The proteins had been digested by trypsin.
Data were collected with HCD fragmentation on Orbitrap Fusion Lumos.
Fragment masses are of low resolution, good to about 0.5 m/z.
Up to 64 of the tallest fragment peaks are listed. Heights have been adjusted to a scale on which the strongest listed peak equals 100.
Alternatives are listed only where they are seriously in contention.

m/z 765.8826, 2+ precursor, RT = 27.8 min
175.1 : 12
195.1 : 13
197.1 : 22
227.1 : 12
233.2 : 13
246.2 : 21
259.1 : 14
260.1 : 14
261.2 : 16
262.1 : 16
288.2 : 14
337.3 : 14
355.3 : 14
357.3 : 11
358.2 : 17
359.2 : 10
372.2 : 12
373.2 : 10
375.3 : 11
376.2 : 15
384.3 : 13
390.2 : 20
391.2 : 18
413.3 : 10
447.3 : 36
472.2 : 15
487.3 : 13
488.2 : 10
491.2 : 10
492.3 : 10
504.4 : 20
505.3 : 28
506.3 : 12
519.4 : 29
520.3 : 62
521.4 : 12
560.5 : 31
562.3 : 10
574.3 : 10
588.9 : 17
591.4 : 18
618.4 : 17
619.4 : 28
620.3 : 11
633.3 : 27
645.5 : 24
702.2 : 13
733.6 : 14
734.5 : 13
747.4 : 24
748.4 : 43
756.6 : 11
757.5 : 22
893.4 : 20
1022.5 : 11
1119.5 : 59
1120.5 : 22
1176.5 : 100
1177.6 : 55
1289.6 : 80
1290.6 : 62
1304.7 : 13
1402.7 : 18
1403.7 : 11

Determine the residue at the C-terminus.
That is arginine (R).

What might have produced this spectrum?
KILGPEEMADNASR
Posterior probability: 0.98

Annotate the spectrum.
y1 175.1 | y2 262.1 | b3-H2O 337.3 | b3 355.3 | a4 384.3 | y4 447.3 | y10++ 560.5 | y5 562.3 | y11++ 588.9 | y6 633.3 | y12++ 645.5 | y8 893.4 | y9 1022.5 | y10 1119.5 | y10 13C 1120.5 | y11 1176.5 | y11 13C 1177.6 | y12 1289.6 | y12 13C 1290.6 | y13 1402.7 | y13 13C 1403.7

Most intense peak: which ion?
m/z 1176.5, ion y11, the last 11 residues (GPEEMADNASR), charge 1+.

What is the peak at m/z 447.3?
At m/z 447.3 the ion is y4, which denotes the last 4 residues (NASR), charge 1+.

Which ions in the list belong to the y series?
y1, y2, y4, y5, y6, y8, y9, y10, y11, y12 and y13.

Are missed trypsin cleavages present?
1: after K1.